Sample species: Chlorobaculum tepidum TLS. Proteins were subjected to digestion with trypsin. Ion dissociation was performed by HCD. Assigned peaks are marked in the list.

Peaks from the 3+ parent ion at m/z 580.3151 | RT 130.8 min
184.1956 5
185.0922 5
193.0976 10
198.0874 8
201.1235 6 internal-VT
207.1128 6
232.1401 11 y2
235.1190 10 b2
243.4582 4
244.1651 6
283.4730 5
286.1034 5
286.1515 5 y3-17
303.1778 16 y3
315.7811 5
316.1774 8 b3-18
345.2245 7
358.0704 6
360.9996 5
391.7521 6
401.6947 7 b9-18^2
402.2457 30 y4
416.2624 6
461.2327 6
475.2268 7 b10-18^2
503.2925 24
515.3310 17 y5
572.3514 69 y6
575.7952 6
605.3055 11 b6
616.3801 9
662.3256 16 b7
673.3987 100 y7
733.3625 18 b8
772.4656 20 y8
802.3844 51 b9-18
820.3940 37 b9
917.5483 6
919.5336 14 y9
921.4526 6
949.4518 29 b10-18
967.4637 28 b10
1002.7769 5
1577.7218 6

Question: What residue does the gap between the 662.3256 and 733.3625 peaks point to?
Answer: They sit 71.0369 apart, and that matches alanine (A) (residue mass 71.0371).

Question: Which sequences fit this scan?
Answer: HPVEAAGASFVTGIVAGR [99%]

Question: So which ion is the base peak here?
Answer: The peak at m/z 673.3987 is y7: the last 7 residues (TGIVAGR), charge 1+.

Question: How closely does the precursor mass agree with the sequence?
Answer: We calculate m/z 580.3127, so the error is +4.2 ppm.